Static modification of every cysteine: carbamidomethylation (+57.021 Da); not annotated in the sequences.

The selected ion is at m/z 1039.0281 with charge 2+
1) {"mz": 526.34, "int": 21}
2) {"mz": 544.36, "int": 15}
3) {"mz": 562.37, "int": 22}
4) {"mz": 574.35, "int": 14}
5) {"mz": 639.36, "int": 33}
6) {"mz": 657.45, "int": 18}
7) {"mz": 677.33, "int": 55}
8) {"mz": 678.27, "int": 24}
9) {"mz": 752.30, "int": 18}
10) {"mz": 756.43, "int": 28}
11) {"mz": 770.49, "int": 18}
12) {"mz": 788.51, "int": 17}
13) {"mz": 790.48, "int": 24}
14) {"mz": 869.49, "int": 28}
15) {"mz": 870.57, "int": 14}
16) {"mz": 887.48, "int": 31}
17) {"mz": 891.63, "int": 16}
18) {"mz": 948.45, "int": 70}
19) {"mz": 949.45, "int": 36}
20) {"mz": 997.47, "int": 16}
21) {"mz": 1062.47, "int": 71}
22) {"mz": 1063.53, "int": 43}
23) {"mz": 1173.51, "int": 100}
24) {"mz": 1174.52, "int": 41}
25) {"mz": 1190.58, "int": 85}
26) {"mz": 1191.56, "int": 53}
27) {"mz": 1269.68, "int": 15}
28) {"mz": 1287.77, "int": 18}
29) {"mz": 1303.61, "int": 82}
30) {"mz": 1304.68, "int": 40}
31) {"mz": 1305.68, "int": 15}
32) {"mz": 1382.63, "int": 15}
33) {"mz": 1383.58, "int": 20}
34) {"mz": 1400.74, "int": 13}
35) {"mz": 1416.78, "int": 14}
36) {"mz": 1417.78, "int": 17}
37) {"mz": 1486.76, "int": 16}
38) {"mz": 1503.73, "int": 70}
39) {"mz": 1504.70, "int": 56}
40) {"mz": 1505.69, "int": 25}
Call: METLVSLIQNGTIDENTAK [0.99]
Backbone bonds with an ion: 10 of 18
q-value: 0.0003
Neutral mass: 2076.042 Da
Order not fixed by the main ion series: M1-V5, E15-K19
Annotated peaks: 544.36 = y(5)-18 | 562.37 = y(5) | 574.35 = b(5) | 677.33 = y(6) | 678.27 = y(6) M+1 | 752.30 = y(14)^2 | 756.43 = b(7)-18 | 790.48 = y(7) | 869.49 = b(8)-18 | 870.57 = b(8)-18 M+1 | 887.48 = b(8) | 891.63 = y(8) | 948.45 = y(9) | 949.45 = y(9) M+1 | 997.47 = b(9)-18 | 1062.47 = y(10) | 1063.53 = y(10) M+1 | 1173.51 = y(11)-17 | 1174.52 = y(11)-17 M+1 | 1190.58 = y(11) | 1191.56 = y(11) M+1 | 1269.68 = b(12)-18 | 1287.77 = b(12) | 1303.61 = y(12) | 1304.68 = y(12) M+1 | 1400.74 = b(13) | 1416.78 = y(13) | 1486.76 = y(14)-17 | 1503.73 = y(14) | 1504.70 = y(14) M+1

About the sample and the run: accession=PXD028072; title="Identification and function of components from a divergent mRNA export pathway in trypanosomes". Sample source (organism): Trypanosoma cruzi Dm28c. Sample details: strain: Dm28c; treatment: pull-down bait TcSub2. The sample was digested using trypsin. Instrument = LTQ Orbitrap XL ETD. Fragment masses are of low resolution, good to about 0.5 m/z.